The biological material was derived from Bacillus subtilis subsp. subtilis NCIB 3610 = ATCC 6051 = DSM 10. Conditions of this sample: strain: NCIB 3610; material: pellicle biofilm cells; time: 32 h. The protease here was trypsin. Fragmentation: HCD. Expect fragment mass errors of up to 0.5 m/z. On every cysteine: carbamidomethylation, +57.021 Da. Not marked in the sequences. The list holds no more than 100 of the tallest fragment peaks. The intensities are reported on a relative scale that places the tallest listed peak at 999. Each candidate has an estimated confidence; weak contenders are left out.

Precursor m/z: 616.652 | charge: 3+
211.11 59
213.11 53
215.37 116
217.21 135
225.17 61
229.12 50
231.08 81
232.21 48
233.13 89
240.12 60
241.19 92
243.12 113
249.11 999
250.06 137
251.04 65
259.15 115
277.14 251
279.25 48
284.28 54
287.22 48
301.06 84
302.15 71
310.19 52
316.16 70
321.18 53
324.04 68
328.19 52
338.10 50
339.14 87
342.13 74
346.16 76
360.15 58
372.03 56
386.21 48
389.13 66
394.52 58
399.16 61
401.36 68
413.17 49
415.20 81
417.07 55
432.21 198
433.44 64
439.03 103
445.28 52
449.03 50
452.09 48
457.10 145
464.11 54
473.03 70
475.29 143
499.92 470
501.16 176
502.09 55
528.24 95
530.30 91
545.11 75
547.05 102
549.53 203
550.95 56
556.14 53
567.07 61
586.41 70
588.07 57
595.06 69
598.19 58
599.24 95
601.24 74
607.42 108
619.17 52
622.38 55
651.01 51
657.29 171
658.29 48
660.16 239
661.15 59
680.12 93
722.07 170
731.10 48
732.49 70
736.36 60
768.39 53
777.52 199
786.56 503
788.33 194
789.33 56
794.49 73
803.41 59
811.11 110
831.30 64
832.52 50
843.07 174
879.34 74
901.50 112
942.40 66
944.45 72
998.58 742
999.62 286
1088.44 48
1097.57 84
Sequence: YLEETDVPLKLDQER
Reliability: 0.99
Mods: none | Calculated mass: 1846.9313 Da | Intensity explained: 45% | Backbone bonds with an ion: 9 of 14 | Protein match: ATP-dependent helicase/deoxyribonuclease subunit B (addB, P23477) | Organism: Bacillus subtilis | Neutral mass: 1846.934 Da | Residues the ladder does not order: T5-D6, K10-D12, Q13-R15
Annotation:
249.11: a(2)
259.15: b(2)-18
277.14: b(2)
415.20: y(3)-17
432.21: y(3)
499.92: y(8)^2
549.53: y(9)^2
657.29: y(11)^2
722.07: y(12)^2
777.52: y(13)-18^2
786.56: y(13)^2
788.33: y(6)
789.33: y(6)+i
843.07: y(14)^2
901.50: y(7)
998.58: y(8)
999.62: y(8)+i
1097.57: y(9)